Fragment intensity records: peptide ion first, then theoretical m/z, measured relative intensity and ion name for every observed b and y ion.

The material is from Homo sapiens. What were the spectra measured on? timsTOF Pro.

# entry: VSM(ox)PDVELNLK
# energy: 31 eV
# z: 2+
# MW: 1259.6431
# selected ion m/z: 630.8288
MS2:
1161.582   26 <y10>
1074.550   26 <y9>
927.515   100 <y8>
887.418   27 <b8>
830.462   37 <y7>
774.334   27 <b7>
715.435   46 <y6>
645.291   14 <b6>
616.366   29 <y5>
487.324   68 <y4>
374.240   42 <y3>
334.143   52 <b3>
260.197   32 <y2>
//

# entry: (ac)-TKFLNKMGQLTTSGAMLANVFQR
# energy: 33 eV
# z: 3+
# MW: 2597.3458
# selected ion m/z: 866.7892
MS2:
1090.571   42 <b9>
1090.569   60 <y20²⁺>
1049.556   12 <y9>
1025.527   52 <b19²⁺>
978.519   64 <y8>
905.491   41 <b7>
775.406   56 <b14²⁺>
597.308   64 <y11²⁺>
549.314   61 <y4>
489.763   100 <y8²⁺>
450.246   55 <y3>
//

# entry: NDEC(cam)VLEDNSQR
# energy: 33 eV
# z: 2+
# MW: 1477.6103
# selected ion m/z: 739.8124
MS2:
1249.548   56 <y10>
1120.505   46 <y9>
960.474   21 <y8>
861.406   86 <y7>
860.345   19 <b7>
748.322   89 <y6>
731.303   99 <b6>
619.279   57 <y5>
618.219   64 <b5>
519.150   90 <b4>
504.252   65 <y4>
359.120   100 <b3>
//

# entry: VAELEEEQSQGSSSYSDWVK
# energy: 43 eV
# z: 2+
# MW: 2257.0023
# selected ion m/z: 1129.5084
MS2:
1330.591   44 <y12>
1115.500   57 <y10>
1058.479   38 <y9>
928.426   14 <b8>
634.320   100 <y5>
542.282   53 <b5>
432.261   69 <y3>
413.239   88 <b4>
300.155   48 <b3>
//

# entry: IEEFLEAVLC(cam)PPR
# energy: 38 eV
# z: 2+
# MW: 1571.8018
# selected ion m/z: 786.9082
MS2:
1330.682   27 <y11>
1201.640   19 <y10>
1054.571   25 <y9>
941.487   24 <y8>
931.477   12 <b8>
832.409   13 <b7>
812.445   30 <y7>
761.372   39 <b6>
741.408   15 <y6>
642.339   51 <y5>
632.329   14 <b5>
529.255   57 <y4>
519.245   19 <b4>
372.177   37 <b3>
369.224   100 <y3>
243.134   22 <b2>
//

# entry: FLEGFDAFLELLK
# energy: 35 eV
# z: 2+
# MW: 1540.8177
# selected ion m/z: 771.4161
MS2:
1282.635   13 <b11>
1281.672   19 <y11>
1152.630   29 <y10>
1095.609   68 <y9>
948.540   6 <y8>
927.425   16 <b8>
833.513   35 <y7>
780.356   33 <b7>
762.476   31 <y6>
615.408   37 <y5>
594.292   42 <b5>
502.324   53 <y4>
447.224   32 <b4>
390.202   100 <b3>
373.281   36 <y3>
261.160   74 <b2>
//

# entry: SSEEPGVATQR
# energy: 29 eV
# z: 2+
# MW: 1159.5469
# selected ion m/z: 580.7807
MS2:
857.448   55 <y8>
728.405   86 <y7>
631.352   41 <y6>
574.331   79 <y5>
530.209   70 <b5>
475.262   100 <y4>
433.157   51 <b4>
304.114   52 <b3>
303.178   62 <y2>
//

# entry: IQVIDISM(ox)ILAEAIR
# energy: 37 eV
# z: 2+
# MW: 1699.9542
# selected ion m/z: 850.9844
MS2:
1459.819   22 <y13>
1360.750   27 <y12>
1342.729   5 <b12>
1247.666   65 <y11>
1132.639   16 <y10>
1029.565   17 <b9>
1019.555   47 <y9>
932.523   11 <y8>
916.481   35 <b8>
785.488   5 <y7>
682.413   85 <b6>
672.404   48 <y6>
569.329   44 <b5>
559.320   75 <y5>
454.302   61 <b4>
359.240   50 <y3>
341.218   100 <b3>
242.150   35 <b2>
//

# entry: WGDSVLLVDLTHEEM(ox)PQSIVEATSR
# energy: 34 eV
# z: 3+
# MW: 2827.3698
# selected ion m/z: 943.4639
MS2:
1235.628   17 <y22²⁺>
1234.610   18 <y11>
1233.597   27 <b22²⁺>
1142.578   29 <y20²⁺>
1098.583   9 <b10>
1086.036   40 <y19²⁺>
1029.494   32 <y18²⁺>
1027.480   31 <b18²⁺>
979.960   48 <y17²⁺>
922.446   23 <y16²⁺>
871.409   100 <b15²⁺>
870.472   31 <b8>
865.904   27 <y15²⁺>
862.463   13 <y8>
797.891   27 <b14²⁺>
775.431   17 <y7>
771.404   22 <b7>
746.851   53 <y13²⁺>
662.347   29 <y6>
658.320   20 <b6>
545.235   15 <b5>
544.291   65 <y10²⁺>
434.236   23 <y4>
//